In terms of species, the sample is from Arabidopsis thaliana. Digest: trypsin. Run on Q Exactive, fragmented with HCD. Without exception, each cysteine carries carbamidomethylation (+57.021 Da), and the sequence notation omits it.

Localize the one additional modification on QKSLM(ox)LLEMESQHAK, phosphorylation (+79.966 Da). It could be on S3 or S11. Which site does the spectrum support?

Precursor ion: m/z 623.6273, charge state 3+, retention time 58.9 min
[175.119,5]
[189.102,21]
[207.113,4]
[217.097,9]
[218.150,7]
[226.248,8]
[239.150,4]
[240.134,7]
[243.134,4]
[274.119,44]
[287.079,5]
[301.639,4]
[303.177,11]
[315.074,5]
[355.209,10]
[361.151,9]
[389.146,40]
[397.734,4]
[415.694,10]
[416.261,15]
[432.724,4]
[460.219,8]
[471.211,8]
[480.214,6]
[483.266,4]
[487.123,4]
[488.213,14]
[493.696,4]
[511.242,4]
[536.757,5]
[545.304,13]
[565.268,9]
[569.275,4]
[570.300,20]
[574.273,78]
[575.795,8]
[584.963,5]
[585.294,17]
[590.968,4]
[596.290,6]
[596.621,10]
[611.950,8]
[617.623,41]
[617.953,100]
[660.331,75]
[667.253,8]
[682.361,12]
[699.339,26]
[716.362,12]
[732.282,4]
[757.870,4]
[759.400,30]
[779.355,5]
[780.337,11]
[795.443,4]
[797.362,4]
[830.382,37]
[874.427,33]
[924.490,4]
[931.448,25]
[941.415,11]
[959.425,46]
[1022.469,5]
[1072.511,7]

Site: S3. Peptide: QKS(ph)LM(ox)LLEMESQHAK. Looking at y6+ at 699.339, y7+ at 830.382 and y8+ at 959.425, the match is with S3, not with S11.

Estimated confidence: 99%
Matched peaks:
- 218.150: y2+
- 239.150: b2-H2O+
- 240.134: b2-NH3+
- 243.134: int LE
- 355.209: y3+
- 415.694: y7++
- 471.211: y8-H2O++
- 480.214: y8++
- 483.266: y4+
- 511.242: b8-H2O++
- 536.757: y9++
- 570.300: y5+
- 590.968: precursor-H3PO4+++
- 617.623: precursor-H2O+++
- 617.953: precursor-NH3+++
- 667.253: b5-NH3+
- 699.339: y6+
- 757.870: y13-H3PO4++
- 779.355: b6-H2O+
- 780.337: b6-NH3+
- 797.362: b6+
- 830.382: y7+
- 941.415: y8-H2O+
- 959.425: y8+
- 1022.469: b8-NH3+
- 1072.511: y9+